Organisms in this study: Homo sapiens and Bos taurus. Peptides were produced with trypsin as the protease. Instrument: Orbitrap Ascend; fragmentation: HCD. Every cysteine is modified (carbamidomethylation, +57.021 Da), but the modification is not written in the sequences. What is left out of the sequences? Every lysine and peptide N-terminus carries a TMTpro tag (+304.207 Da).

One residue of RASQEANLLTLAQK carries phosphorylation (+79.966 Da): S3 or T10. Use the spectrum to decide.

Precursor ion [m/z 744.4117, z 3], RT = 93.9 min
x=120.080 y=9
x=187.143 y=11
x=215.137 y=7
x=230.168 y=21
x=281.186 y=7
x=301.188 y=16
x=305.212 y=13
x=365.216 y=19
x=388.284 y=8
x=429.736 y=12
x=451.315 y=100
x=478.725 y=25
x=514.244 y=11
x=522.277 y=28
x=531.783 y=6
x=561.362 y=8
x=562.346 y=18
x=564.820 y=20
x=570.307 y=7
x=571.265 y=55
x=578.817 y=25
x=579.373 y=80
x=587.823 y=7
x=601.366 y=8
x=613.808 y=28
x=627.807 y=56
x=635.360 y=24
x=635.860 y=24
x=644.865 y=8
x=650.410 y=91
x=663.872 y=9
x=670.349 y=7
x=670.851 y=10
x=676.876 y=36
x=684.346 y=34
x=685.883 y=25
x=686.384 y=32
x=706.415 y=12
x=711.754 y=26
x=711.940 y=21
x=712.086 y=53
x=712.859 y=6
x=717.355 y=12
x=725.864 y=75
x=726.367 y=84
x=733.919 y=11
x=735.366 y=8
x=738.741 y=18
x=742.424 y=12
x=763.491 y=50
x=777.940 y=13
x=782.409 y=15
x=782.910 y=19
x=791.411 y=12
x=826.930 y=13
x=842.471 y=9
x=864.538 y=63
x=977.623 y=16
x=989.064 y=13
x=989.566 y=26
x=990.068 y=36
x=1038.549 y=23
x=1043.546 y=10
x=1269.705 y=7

Checked against b_7^2+ at 571.265, b_8^2+ at 627.807 and y_5 at 864.538: S3 fits, no fit for T10. It sits on S3: RAS(ph)QEANLLTLAQK.

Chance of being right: 0.99
Explained peaks:
internal-LT-CO	187.143
internal-LT	215.137
b_3-H3PO4^2+	301.188
intact tag	305.212
b_4-H3PO4^2+	365.216
b_5-H3PO4^2+	429.736
y_1	451.315
b_5^2+	478.725
b_6^2+	514.244
b_7-H3PO4^2+	522.277
y_2-H2O	561.362
y_2-NH3	562.346
b_7^2+	571.265
b_8-H3PO4^2+	578.817
y_2	579.373
b_3-H3PO4	601.366
b_8^2+	627.807
b_9-H3PO4^2+	635.360
b_9-H3PO4^2+ M+1	635.860
y_3	650.410
b_9^2+	684.346
b_10-H3PO4^2+	685.883
b_10-H3PO4^2+ M+1	686.384
p-H3PO4^3+	711.754
p-H3PO4^3+ M+1	712.086
b_10-H2O^2+	725.864
b_10-H2O^2+ M+1	726.367
p-NH3^3+	738.741
b_11-H3PO4^2+	742.424
y_4	763.491
b_12-H3PO4^2+	777.940
b_11-H2O^2+	782.409
b_11-H2O^2+ M+1	782.910
b_11^2+	791.411
b_12^2+	826.930
y_5	864.538
y_6	977.623
b_7-H3PO4	1043.546
b_9-H3PO4	1269.705